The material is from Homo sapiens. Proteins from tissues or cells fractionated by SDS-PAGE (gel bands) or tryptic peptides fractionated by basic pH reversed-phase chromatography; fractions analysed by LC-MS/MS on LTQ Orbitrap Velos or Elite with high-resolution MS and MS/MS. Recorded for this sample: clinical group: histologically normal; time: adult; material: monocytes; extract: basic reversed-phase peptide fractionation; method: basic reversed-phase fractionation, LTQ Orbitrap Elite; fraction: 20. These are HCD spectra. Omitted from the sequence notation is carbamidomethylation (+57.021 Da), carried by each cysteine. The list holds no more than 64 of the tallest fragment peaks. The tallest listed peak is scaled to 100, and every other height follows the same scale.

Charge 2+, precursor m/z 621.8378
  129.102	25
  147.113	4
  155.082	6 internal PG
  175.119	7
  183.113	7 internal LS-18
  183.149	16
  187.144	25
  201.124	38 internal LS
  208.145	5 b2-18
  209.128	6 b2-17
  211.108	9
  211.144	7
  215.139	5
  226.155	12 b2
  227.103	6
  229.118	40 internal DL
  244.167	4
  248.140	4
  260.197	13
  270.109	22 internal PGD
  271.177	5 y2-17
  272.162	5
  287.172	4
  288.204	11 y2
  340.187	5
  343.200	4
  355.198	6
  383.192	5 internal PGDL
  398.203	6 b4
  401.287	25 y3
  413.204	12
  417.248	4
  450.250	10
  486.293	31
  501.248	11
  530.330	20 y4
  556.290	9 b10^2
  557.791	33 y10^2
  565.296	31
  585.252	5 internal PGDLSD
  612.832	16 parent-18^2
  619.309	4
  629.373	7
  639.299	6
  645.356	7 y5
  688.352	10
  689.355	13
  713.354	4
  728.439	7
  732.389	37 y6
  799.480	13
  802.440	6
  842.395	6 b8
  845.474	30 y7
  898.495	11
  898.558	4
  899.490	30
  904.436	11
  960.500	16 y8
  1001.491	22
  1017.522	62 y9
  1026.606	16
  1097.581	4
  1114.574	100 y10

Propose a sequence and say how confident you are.
KPGDLSDELRI - 99%

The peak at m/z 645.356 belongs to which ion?
That's y5 at m/z 645.356, in other words the last 5 residues (DELRI), charge 1+.

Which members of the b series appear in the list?
b2, b4, b8 and b10.

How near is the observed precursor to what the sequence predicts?
With a calculated m/z of 621.8381, the error comes to -0.4 ppm.

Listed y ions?
y2, y3, y4, y5, y6, y7, y8, y9 and y10.